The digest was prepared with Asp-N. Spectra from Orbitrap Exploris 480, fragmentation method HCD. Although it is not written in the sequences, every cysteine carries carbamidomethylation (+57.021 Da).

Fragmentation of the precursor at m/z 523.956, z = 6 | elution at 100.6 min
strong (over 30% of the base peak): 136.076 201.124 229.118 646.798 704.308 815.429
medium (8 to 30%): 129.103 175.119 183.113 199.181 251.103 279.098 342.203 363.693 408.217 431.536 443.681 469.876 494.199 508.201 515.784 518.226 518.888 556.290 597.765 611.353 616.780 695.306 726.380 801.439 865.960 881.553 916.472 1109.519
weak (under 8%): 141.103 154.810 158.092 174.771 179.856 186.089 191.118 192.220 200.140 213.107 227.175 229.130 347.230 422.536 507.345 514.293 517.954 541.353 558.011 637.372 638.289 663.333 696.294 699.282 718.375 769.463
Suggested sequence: DLILQKGITQNALDYMKKHIPSAKNLDA (prob. 60%)
Neutral mass: 3137.692 Da
Peak annotations:
718.375 → y7
815.429 → y8
408.217 → y8++
229.118 → b2
342.203 → b3
881.553 → b8
201.124 → a2
507.345 → int(KKHI)
611.353 → int(PSAKNL)
136.076 → immonium Y